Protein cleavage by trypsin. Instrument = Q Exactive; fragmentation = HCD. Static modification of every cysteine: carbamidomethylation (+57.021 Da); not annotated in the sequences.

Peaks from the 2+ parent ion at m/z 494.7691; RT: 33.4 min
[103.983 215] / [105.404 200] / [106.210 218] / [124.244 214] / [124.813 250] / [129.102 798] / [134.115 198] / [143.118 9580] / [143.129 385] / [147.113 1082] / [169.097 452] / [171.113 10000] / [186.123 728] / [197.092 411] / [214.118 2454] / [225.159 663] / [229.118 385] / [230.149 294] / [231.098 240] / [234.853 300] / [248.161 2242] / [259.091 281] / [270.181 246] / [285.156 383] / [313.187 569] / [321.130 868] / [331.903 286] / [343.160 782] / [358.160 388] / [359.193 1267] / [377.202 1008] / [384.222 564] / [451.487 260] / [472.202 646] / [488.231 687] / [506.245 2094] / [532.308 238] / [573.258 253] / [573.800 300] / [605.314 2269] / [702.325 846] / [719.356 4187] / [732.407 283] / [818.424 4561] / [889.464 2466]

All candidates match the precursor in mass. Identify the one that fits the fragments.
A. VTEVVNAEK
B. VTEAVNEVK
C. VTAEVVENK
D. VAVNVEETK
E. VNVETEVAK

Answer: D

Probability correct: 99%
Assignments: 171.113 is b2; 143.118 is a2; 818.424 is y7; 719.356 is y6; 889.464 is y8; 214.118 is internal-VN; 605.314 is y5; 248.161 is y2; 506.245 is y4; 359.193 is y3-H2O; 147.113 is y1; 377.202 is y3; 702.325 is y6-NH3; 129.102 is y1-H2O; 343.160 is internal-NVE; 186.123 is internal-VN-CO; 488.231 is y4-H2O; 472.202 is internal-NVEE; 313.187 is internal-VNV; 384.222 is b4; 358.160 is internal-VEE; 229.118 is internal-VE; 285.156 is internal-AVN; 230.149 is y2-H2O; 259.091 is internal-EE; 270.181 is b3; 231.098 is internal-ET